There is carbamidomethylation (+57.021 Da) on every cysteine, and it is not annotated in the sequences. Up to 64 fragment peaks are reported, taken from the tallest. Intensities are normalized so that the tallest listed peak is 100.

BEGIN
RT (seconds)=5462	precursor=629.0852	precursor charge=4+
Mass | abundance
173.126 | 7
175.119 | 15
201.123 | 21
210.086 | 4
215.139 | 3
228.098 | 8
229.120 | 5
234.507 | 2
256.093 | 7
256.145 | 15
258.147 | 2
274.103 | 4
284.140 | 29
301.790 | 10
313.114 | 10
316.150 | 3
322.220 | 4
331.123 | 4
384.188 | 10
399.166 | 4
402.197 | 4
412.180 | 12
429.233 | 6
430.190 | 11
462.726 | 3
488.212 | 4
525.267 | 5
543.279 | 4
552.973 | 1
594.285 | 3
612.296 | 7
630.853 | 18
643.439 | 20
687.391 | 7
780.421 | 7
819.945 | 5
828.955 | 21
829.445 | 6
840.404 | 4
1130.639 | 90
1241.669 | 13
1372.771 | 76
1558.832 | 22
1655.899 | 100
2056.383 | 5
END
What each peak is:
y1 +R: 175.119
y5: 643.439
y5 2+: 322.220
y9: 1130.639
y11 +LE: 1372.771
y12 +W: 1558.832
y13 +P: 1655.899
b3 +DGT: 274.103
b4 +G: 331.123
b5 +V: 430.190
b6 +L: 543.279
y10-H2O: 1241.669
y13-NH3 2+: 819.945
b3-H2O: 256.093
b4-H2O: 313.114
b5-H2O: 412.180
b6-H2O: 525.267
b7-H2O: 612.296
b9-H2O: 840.404
a5: 402.197
int. LS: 201.123
int. ID: 229.120
int. PW-CO: 256.145
int. TGV: 258.147
int. PW: 284.140
int. SID: 316.150
int. DPW: 399.166
int. LSID: 429.233
int. PFQD: 488.212
Best candidate: DGTGVLSIDPWLEPFQDALKRR
Assignment confidence: 90%
Mods: none; Precursor error: +1.7 ppm; Backbone bonds with an ion: 10 of 21; Source protein: 1,4-alpha-glucan-branching enzyme (SMACR_04163, A0A8S8ZS78); Taxon: Sordaria macrospora; Measured neutral mass: 2512.312 Da; Order not shown by the fragments: D1-T3, S7-D9, L12-E13, P14-D17, A18-R21

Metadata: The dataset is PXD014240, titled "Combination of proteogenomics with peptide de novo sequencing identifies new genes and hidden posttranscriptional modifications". The sample was prepared from Sordaria macrospora. Sample conditions: strain: R19027 (wild type); genotype: wild type; genome: PRJNA391581; material: mycelium; time: 7 days; medium: BMM liquid medium; method: trypsin digestion, pH 8. Digestion was done with trypsin.